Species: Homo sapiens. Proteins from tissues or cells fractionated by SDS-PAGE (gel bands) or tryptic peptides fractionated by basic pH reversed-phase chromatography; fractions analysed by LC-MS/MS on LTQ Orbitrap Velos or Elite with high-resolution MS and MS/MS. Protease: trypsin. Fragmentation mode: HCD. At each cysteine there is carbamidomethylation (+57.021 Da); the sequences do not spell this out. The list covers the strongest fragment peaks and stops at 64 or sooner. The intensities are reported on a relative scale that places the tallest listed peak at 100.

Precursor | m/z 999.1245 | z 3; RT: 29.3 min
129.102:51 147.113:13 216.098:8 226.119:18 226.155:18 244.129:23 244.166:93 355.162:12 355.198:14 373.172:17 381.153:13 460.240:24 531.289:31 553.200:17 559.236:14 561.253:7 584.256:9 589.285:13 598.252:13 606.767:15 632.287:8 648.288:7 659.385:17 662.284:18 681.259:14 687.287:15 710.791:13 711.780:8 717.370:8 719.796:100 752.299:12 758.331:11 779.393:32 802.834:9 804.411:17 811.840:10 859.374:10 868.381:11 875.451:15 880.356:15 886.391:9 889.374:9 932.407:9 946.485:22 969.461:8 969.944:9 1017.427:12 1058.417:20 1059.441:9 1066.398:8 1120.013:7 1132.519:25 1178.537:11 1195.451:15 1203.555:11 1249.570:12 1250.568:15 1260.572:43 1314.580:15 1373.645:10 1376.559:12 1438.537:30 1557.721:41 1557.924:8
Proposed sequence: KDEGEGAAGAGDHKDPSLGAGEAASKESEPK, probable
PTMs: none
Calculated monoisotopic mass: 2994.3803 Da
Mass error: -9.5 ppm
Bonds covered: 14 of 30
From protein: A-kinase anchor protein 12 (AKAP12, Q02952)
Organism: Homo sapiens
Neutral mass: 2994.352 Da
Order not shown by the fragments: K1-D2, G4-E5, G6-A8, G9-A10, G11-H13, K14-D15, P16-E22, S25-K26, S28-E29
Fragment annotation: y1 147.113; y2 244.166; y4 460.240; y5 589.285; y7 804.411; y8 875.451; y9 946.485; y16 2+ 779.393; b2 244.129; b3 373.172; b5 559.236; b8 758.331; b10 886.391; b13 2+ 598.252; y1-H2O 129.102; y2-H2O 226.155; y3-H2O 355.198; b2-H2O 226.119; b3-H2O 355.162; int AGDH 381.153